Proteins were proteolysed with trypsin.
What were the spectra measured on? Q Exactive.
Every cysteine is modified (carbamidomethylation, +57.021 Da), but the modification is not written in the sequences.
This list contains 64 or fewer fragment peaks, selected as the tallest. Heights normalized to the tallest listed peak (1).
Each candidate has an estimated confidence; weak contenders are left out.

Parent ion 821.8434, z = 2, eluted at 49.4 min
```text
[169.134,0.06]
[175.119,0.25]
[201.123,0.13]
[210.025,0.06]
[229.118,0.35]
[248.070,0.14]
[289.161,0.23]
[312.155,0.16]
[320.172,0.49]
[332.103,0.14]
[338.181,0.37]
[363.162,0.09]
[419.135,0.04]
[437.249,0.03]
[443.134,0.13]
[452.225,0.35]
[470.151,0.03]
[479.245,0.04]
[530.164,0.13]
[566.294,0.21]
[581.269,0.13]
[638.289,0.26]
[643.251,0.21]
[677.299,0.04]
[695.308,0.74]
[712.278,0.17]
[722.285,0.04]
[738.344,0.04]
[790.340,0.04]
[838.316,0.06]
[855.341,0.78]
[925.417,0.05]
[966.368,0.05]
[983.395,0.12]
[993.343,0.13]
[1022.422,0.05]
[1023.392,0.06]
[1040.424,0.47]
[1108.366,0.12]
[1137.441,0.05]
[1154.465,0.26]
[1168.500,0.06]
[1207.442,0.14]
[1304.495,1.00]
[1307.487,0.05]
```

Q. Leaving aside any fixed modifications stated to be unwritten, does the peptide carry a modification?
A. No, there is none to report.

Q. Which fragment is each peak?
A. 175.119: y1+ +R; 289.161: y2+ +N; 452.225: y3+ +Y; 581.269: y4+ +E; 638.289: y5+ +G; 695.308: y6+ +G; 855.341: y7+ +C; 983.395: y8+ +Q; 1040.424: y9+ +G; 1154.465: y10+ +N; 677.299: y6-H2O+; 838.316: y7-NH3+; 966.368: y8-NH3+; 1023.392: y9-NH3+; 1137.441: y10-NH3+; 312.155: b3-NH3+; 643.251: b6-NH3+; 201.123: internal-LS; 248.070: internal-SC; 332.103: internal-CNG; 419.135: internal-SCNG

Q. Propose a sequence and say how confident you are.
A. QLSCNGQCGGEYNR
Confidence: confident